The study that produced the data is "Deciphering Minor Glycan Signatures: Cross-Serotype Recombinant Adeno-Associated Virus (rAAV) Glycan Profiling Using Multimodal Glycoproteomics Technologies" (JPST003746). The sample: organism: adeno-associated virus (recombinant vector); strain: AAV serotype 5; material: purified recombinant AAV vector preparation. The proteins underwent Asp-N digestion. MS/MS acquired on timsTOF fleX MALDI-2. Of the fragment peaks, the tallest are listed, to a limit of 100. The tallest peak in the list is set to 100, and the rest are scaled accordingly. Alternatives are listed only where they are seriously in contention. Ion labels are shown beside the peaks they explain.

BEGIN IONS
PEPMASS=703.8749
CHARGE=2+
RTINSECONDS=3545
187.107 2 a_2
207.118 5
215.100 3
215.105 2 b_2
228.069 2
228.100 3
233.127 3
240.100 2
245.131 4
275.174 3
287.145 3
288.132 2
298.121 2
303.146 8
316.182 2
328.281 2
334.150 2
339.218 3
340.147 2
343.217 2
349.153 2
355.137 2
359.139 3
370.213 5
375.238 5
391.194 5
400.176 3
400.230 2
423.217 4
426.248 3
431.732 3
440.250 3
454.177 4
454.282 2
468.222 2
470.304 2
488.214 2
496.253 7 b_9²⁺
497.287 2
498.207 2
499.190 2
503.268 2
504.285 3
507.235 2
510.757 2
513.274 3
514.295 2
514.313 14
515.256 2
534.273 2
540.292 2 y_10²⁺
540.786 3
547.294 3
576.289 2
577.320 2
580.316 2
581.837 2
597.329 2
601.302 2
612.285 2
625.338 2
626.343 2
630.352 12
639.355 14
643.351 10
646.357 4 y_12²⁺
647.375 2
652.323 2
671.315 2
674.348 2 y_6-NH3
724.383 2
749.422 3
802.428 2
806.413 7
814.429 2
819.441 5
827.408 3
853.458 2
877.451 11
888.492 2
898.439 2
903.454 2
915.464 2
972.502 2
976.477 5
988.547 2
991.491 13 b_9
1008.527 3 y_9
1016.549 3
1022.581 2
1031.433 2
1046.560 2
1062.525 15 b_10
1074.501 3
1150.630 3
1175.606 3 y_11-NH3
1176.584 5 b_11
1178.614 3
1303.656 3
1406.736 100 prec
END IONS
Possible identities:
1. DVLAM[+15.9949]AVKM[+15.9949]ANVL	90%
Formula: C60H107N15O19S2
Monoisotopic mass: 1405.7309 Da
Backbone bonds with an ion: 7 of 12
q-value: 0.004
Residues the ladder does not order: M5-M9, V12-L13